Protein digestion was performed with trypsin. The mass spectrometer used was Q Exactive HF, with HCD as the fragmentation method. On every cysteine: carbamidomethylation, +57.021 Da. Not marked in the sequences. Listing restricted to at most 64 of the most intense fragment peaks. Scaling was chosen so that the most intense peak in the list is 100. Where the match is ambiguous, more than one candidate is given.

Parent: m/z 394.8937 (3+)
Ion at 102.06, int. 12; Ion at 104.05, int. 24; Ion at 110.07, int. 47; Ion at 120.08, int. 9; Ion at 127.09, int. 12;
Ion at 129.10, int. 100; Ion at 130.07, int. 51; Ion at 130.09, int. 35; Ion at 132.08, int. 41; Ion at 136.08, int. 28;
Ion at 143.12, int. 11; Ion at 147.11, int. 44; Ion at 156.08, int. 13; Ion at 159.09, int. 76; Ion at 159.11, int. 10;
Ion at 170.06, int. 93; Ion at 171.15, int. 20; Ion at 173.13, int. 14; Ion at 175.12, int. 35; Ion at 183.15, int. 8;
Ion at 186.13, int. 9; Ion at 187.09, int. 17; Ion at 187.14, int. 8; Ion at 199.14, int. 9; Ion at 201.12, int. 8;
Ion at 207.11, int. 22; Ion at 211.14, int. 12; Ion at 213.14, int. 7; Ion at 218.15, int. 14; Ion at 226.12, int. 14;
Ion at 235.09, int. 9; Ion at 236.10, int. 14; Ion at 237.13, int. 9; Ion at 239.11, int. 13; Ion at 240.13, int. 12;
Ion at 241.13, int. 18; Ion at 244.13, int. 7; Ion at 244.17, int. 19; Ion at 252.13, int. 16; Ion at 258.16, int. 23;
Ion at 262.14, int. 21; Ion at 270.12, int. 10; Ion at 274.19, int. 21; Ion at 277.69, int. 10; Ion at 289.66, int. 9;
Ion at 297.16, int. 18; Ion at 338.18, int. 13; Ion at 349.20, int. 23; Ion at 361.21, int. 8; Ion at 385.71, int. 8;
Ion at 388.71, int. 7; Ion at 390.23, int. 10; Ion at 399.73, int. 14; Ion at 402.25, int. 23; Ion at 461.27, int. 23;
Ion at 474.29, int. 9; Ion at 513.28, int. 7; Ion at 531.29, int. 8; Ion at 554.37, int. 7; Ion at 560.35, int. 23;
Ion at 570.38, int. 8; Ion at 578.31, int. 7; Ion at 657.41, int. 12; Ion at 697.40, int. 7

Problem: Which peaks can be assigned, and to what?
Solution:
147.11 y1 +K
218.15 y2 +A
390.23 y4 +AT
461.27 y5 +A
560.35 y6 +V
697.40 y7 +H
349.20 y7 2+
399.73 y8 2+ +T
129.10 y1-H2O
130.09 y1-NH3
201.12 y2-NH3
258.16 a2
226.12 internal-AAT-H2O
244.13 internal-AAT
338.18 internal-VTH
110.07 immonium H
159.09 immonium W

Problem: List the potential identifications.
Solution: WVVTHVAATAK
Estimated confidence: 0.99